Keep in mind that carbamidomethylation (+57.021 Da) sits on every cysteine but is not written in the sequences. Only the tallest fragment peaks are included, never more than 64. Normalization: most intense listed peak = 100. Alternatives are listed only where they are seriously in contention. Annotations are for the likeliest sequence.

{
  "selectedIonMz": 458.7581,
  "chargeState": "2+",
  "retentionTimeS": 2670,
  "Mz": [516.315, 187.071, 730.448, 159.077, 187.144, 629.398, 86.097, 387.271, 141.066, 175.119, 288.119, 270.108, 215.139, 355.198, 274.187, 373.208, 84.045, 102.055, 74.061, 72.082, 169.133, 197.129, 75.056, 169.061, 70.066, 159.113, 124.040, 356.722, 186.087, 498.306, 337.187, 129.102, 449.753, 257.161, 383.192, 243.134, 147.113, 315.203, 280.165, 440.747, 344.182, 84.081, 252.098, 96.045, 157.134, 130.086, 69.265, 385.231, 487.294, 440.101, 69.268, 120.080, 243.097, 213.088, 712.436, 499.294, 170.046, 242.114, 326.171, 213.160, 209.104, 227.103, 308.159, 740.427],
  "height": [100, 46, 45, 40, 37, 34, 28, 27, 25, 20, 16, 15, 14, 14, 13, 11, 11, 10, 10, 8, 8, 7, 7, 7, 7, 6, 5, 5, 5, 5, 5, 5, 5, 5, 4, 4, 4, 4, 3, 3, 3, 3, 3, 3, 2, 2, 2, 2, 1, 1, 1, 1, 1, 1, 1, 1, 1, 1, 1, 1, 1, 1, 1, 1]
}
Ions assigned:
m/z 175.12: y1 +R
m/z 274.19: y2 +V
m/z 387.27: y3 +I
m/z 516.32: y4 +E
m/z 629.40: y5 +I
m/z 315.20: y5^2
m/z 730.45: y6 +T
m/z 187.07: b2 +GE
m/z 288.12: b3 +T
m/z 257.16: y2-NH3
m/z 498.31: y4-H2O
m/z 712.44: y6-H2O
m/z 356.72: y6-H2O^2
m/z 169.06: b2-H2O
m/z 270.11: b3-H2O
m/z 383.19: b4-H2O
m/z 159.08: a2
m/z 449.75: precursor-H2O^2
m/z 187.14: int(TI-CO)
m/z 197.13: int(TI-H2O)
m/z 213.16: int(IV)
m/z 215.14: int(TI)
m/z 243.13: int(IE)
m/z 326.17: int(ETI-H2O)
m/z 344.18: int(ETI)
m/z 72.08: V immonium
m/z 74.06: T immonium
m/z 84.05: E-H2O immonium
m/z 86.10: L/I immonium
m/z 102.06: E immonium
Peptide matches:
1. GETIEIVR (prob. 99%)
Chemical formula: C39H69N11O14
Theoretical neutral mass: 915.5025 Da
Mass error: -1.0 ppm
Explained intensity: 79%
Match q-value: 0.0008
Stretches of unproven order: G1-E2

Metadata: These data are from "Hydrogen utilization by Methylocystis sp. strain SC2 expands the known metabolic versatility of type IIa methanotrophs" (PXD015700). In terms of species, the sample is from Methylocystis hydrogenophila. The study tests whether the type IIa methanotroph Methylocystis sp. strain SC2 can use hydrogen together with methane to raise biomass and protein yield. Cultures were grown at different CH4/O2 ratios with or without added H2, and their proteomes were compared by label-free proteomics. Proteins were digested with trypsin. These spectra were measured on Q Exactive.